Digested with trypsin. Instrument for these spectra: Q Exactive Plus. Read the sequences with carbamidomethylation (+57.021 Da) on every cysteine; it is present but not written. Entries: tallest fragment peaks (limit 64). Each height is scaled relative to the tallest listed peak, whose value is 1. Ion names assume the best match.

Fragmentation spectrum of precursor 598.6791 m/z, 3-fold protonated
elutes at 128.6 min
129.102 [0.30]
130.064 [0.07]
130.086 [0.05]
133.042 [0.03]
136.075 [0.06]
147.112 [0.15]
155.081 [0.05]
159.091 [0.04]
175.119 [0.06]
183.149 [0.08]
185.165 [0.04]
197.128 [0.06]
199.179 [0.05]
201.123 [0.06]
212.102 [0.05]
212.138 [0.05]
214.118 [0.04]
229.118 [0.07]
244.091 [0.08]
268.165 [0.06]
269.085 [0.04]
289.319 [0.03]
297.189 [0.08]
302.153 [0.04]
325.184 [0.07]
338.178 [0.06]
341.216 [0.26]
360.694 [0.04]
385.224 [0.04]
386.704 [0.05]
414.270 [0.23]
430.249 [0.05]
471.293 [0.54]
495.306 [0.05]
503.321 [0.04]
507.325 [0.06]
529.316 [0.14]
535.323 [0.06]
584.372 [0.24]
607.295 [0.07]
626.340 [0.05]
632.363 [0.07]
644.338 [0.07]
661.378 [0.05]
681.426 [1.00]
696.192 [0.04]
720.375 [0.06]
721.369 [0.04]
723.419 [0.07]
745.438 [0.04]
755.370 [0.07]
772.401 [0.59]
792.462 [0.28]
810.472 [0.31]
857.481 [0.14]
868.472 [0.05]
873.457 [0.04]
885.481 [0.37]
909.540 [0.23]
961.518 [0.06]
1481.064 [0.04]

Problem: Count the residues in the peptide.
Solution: The peptide is 17 residues long.

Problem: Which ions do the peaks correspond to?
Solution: y1 +K 147.112 | y4 +PGI 414.270 | y5 +G 471.293 | y6 +L 584.372 | y7 +P 681.426 | y7²⁺ 341.216 | y8 +E 810.472 | y9 +V 909.540 | b4 430.249 | b5 +V 529.316 | b6 +D 644.338 | b7 +Q 772.401 | b7²⁺ 386.704 | b8 +L 885.481 | y1-H2O 129.102 | y1-NH3 130.086 | y8-H2O 792.462 | b6-H2O 626.340 | b7-NH3 755.370 | int(GP) 155.081 | int(VE-CO) 201.123 | int(GPG) 212.102 | int(VE) 229.118 | int(DQ) 244.091 | int(PLG) 268.165 | int(MGL) 302.153 | int(LGPG) 325.184 | int(PLGPGI) 535.323

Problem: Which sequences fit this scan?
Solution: {"KMGLVDQLVEPLGPGIK": "secure, 99%"}